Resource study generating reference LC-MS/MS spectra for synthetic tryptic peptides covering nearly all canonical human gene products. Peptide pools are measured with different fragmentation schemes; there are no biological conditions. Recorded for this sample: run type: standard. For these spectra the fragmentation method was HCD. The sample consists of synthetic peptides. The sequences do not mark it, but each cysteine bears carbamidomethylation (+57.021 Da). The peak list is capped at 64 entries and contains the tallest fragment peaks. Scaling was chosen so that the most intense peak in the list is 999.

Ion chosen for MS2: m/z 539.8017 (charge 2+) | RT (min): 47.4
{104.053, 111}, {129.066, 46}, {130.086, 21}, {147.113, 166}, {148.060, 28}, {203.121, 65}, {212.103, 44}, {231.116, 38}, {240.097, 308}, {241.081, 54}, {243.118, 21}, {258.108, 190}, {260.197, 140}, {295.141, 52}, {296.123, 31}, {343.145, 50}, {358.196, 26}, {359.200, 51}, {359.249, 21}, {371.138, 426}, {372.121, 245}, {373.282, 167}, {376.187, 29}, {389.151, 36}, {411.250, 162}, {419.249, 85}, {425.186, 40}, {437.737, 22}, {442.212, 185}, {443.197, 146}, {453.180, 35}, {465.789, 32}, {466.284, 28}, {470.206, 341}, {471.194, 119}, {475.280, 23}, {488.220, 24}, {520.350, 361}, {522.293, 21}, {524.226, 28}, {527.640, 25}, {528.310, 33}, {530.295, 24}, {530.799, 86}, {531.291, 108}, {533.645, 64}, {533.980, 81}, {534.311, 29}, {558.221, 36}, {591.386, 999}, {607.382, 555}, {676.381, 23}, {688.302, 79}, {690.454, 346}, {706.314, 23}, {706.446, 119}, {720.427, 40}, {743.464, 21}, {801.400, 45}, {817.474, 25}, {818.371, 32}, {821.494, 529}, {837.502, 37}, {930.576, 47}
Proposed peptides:
1) EQMVAFLLK 99%
Modifications: none | Calculated monoisotopic mass: 1077.5893 Da | Bond coverage: 8 of 8 | Neutral mass: 1077.589 Da | Residues whose order the peaks leave open: none
Fragment assignments:
  104.05 M immonium
  130.09 y1-NH3
  147.11 y1
  203.12 MV-CO internal
  231.12 MV internal
  240.10 b2-H2O
  241.08 b2-NH3
  258.11 b2
  260.20 y2
  371.14 b3-H2O
  372.12 b3-NH3
  373.28 y3
  389.15 b3
  411.25 y7^2
  470.21 b4-H2O
  471.19 b4-NH3
  475.28 y8^2
  488.22 b4
  520.35 y4
  530.80 precursor-H2O^2
  531.29 precursor-NH3^2
  591.39 y5
  690.45 y6
  801.40 b7-H2O
  821.49 y7